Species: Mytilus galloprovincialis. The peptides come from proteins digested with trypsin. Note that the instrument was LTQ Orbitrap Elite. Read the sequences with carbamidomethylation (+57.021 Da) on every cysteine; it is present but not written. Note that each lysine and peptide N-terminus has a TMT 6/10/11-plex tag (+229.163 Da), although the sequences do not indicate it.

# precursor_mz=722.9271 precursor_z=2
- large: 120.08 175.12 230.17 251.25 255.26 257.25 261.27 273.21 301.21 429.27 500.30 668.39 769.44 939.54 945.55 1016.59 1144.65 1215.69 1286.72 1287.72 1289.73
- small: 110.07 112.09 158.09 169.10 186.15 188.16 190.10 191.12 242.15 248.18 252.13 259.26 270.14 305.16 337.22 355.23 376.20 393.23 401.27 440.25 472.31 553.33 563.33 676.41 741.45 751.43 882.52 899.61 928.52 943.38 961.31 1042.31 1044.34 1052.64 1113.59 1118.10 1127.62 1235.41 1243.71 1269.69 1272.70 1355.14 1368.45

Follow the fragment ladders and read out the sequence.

A precursor at m/z 722.9271 with charge 2+ means a neutral mass of 1443.840 Da.

y series, C-terminal residue first, counted from water plus a proton (19.018):
y1 175.12: +156.10 = R
y3 393.23: +218.11 = a gap, perhaps A + F
y5 563.33: +170.10 = a gap, perhaps A + V, or G + L/I
y6 676.41: +113.08 = L/I
y(n) 945.55: +269.14 = a stretch of undetermined residues
y(n) 1016.59: +71.04 = A
y(n) 1144.65: +128.06 = Q
From the last y ion to the whole peptide (MH+): 300.20 = A with the terminal +229.16

With a proton (1.007) as the starting point, the b ladder from the N-terminus reads:
b1 301.21: +300.20 = A with the terminal +229.16
b2 429.27: +128.06 = Q
b3 500.30: +71.03 = A
b5 668.39: +168.09 = a gap, perhaps A + P
b6 769.44: +101.05 = T
b7 882.52: +113.08 = L/I
b8 939.54: +57.02 = G
b9 1052.64: +113.10 = L/I
What remains between the final b ion and the whole peptide (MH+, less water)? 374.20 = a stretch of undetermined residues

So far the sequence reads AQA[gap 168.09]TLGL[gap 218.11]R, with masses in place of the unread parts. Any L could be I.

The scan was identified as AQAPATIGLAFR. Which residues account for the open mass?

- PA: calculated 168.090, observed 168.09
- AF: calculated 218.106, observed 218.11
Calculated mass 1443.840 Da; observed 1443.840 Da.

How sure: 99%
Peaks accounted for:
- y9, 945.55
- cleaved tag, 230.17
- b2, 429.27
- b3, 500.30
- y11, 1144.65
- y10, 1016.59
- b1, 301.21
- b8, 939.54
- b6, 769.44
- b5, 668.39
- y1, 175.12
- Imm-F, 120.08
- a1, 273.21
- a3, 472.31
- y2-NH3, 305.16
- a2, 401.27
- PAT internal, 270.14
- y5, 563.33
- y11-NH3, 1127.62
- PAT-H2O internal, 252.13
- y9-NH3, 928.52
- b6-H2O, 751.43
- y1-NH3, 158.09
- b9, 1052.64
- PATIGL internal, 553.33
- PATIG internal, 440.25
- AP internal, 169.10
- b7, 882.52
- y6, 676.41
- GLA internal, 242.15
- IGLA internal, 355.23
- y3-NH3, 376.20
- a6, 741.45
- y3, 393.23
- Imm-R-NH3, 112.09